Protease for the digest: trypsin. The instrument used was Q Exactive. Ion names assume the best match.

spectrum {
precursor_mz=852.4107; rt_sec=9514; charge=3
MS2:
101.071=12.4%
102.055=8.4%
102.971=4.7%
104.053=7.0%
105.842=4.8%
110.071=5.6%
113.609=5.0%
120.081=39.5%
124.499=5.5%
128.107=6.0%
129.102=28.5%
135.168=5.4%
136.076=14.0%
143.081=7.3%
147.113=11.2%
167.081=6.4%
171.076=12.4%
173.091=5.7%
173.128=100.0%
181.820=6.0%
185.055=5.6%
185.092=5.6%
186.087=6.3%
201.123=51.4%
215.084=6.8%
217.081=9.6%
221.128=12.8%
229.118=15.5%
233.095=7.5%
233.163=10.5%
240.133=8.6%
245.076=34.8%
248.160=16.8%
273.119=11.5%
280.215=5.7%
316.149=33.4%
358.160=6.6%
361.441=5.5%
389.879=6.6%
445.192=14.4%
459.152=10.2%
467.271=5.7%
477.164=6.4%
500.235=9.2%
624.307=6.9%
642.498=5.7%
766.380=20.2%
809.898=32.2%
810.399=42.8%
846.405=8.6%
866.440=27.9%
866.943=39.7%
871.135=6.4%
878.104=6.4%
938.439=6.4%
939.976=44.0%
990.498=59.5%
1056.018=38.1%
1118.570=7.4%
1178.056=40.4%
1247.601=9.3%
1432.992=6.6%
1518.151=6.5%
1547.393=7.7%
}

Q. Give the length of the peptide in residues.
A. Peptide length = 23 residues.

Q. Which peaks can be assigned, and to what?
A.
101.071  immonium Q
102.055  immonium E
104.053  immonium M
120.081  immonium F
129.102  y1-H2O+
147.113  y1+
173.128  a2+
186.087  GQ internal
201.123  b2+
215.084  MT-H2O internal
217.081  DE-CO internal
229.118  LD internal
233.095  MT internal
245.076  DE internal
248.160  y2+
273.119  SGQ internal
316.149  b3+
358.160  LDE internal
445.192  b4+
477.164  DEMT internal
624.307  y11++
766.380  y14++
809.898  y15++
810.399  y15++ M+1
846.405  precursor-H2O+++
866.440  y16++
866.943  y16++ M+1
939.976  y17++
990.498  y18++
1056.018  y19++
1118.570  y10+
1178.056  y21++
1247.601  y11+

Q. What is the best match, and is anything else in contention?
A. SLDEMTFISGQVEEGLKNEAETK (prob. 0.99)

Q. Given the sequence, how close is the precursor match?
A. Error -0.2 ppm vs. calculated m/z 852.4109.

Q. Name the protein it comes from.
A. Bm2295 (Bm2295, A0A5K1VCQ8), residues 158 to 180.